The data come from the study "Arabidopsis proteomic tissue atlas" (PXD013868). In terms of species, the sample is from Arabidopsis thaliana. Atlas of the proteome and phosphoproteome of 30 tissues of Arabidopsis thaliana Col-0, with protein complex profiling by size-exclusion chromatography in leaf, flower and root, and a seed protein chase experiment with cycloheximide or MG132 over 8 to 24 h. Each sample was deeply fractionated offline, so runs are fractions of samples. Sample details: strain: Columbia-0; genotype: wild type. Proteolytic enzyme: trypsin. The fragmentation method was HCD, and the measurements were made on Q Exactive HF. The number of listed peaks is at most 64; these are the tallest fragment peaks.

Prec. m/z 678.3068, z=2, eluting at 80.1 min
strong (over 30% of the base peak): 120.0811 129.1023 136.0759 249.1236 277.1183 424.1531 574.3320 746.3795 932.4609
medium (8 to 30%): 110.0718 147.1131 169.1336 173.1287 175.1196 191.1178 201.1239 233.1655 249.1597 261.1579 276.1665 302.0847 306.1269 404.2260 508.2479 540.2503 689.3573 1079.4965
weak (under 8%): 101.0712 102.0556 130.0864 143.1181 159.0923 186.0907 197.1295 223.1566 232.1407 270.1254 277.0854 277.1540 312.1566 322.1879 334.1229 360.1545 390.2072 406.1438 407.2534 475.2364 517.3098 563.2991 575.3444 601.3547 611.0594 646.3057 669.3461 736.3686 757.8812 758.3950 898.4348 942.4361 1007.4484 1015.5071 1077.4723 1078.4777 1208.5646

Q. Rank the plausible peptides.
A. FEM[Oxidation]WGDGLQTR (confidence 0.99)

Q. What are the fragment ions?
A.
101.07: immonium Q
102.06: immonium E
120.08: immonium F
159.09: immonium W
175.12: y1
249.12: a2
276.17: y2
277.09: int EM[Oxidation]
277.12: b2
306.13: int M[Oxidation]W-CO
334.12: int M[Oxidation]W
360.15: b3-CH4SO
404.23: y3
406.14: b3-H2O
424.15: b3
508.25: y9-CH4SO 2+
517.31: y4
540.25: y9 2+
574.33: y5
646.31: parent-CH4SO 2+
689.36: y6
746.38: y7
932.46: y8
1079.50: y9